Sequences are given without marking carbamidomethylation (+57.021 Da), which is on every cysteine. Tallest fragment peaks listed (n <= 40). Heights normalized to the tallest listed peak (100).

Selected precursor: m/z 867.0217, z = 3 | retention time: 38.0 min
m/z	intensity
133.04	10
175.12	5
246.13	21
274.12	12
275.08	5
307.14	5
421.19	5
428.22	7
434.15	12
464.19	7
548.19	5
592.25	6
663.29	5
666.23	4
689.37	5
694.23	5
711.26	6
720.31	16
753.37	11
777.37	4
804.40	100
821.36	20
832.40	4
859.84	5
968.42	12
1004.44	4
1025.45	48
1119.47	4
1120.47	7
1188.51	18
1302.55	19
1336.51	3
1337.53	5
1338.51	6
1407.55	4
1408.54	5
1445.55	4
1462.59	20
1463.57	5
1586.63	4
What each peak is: y2 +CK = 307.14 | y3 +N = 421.19 | y8 = 832.40 | y10 +GD = 1004.44 | y11 +N(+0.98) = 1119.47 | y13 +GC = 1336.51 | y14 +A = 1407.55 | b14-H2O = 1302.55 | C(cam) immonium = 133.04 | y14 isotope = 1408.54
Putative peptide: ETM(+15.99)VCAGGDGVVAGCN(+0.98)GDSGGPLNCK
Confidence in the match: very likely
Molecular formula: C100H163N31O42S4
Calculated mass: 2598.0455 Da
Error: -0.8 ppm
Intensity explained: 14%
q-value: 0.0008
Source protein: Elastase 3 like isoform X1 (ela3l, A0A8M9QDY3)
Species: Danio rerio

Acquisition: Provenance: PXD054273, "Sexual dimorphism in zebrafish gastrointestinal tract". The specimen is from Danio rerio. The protein sample was treated with trypsin for digestion. Fragmentation: HCD; instrument: Q Exactive HF.